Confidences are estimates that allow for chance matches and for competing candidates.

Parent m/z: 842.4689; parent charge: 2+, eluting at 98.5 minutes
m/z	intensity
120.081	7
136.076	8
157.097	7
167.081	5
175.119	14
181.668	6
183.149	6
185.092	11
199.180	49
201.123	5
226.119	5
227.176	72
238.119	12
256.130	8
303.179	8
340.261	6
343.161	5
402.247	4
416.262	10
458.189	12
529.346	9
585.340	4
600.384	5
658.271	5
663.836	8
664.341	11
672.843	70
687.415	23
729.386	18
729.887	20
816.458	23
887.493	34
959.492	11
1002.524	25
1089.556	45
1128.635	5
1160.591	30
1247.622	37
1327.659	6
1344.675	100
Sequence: LLLPSASDAESALLQR (confidence 0.99)
Chemical formula: C73H126N20O25
Explained intensity: 91%
Cleavages seen: 14 of 15
Protein: DNA polymerase III subunit gamma/tau (dnaX, P9WNT9)
Protein positions: 360-375
Organism: Mycobacterium tuberculosis
Annotated peaks:
157.097,PS-CO internal
167.081,PS-H2O internal
175.119,y1
185.092,PS internal
199.180,a2
227.176,b2
238.119,PSA-H2O internal
256.130,PSA internal
303.179,y2
340.261,b3
343.161,PSAS internal
416.262,y3
458.189,PSASD internal
529.346,y4
600.384,y5
663.836,y13-H2O(2+)
664.341,y13-H2O(2+)+i
672.843,y13(2+)
687.415,y6
729.386,y14(2+)
729.887,y14(2+)+i
816.458,y7
887.493,y8
1002.524,y9
1089.556,y10
1160.591,y11
1247.622,y12
1327.659,y13-NH3
1344.675,y13

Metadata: Material from Mycobacterium tuberculosis H37Rv was analysed. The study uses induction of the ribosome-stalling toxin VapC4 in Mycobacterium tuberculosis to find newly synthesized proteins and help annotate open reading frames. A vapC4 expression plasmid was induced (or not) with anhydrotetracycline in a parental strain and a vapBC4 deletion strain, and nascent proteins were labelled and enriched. Proteins were digested with trypsin. These spectra were measured on Orbitrap Eclipse.